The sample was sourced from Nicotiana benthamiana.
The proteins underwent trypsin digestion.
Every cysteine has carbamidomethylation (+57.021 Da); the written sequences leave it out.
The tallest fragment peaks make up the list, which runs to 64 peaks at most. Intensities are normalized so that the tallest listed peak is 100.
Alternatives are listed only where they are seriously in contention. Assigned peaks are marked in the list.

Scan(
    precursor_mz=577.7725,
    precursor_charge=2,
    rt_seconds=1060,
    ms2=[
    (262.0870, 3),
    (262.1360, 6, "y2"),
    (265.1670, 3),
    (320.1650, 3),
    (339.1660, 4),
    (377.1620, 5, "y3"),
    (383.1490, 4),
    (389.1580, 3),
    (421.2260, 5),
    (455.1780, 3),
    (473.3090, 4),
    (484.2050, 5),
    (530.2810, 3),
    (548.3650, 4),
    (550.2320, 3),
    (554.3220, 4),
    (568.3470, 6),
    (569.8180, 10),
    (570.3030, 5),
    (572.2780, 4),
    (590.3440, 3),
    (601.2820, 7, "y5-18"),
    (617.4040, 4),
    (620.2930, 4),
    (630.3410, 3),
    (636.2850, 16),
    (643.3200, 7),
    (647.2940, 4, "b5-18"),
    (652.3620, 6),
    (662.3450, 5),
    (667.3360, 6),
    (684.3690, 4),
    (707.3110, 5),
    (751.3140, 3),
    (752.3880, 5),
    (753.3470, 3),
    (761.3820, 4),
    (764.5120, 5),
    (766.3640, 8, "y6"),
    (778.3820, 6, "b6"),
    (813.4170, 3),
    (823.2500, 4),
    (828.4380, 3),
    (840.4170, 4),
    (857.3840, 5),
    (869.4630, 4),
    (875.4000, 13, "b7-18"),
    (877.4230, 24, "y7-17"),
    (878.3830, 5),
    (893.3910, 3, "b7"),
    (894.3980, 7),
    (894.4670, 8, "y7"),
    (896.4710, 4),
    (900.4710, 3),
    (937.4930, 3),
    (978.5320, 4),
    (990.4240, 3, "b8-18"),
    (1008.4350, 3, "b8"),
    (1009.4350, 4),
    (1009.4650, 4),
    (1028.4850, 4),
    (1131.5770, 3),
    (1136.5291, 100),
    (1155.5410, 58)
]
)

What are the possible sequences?
EMKFELDDK
Conf.: 95%

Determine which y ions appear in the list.
y2, y3, y6 and y7.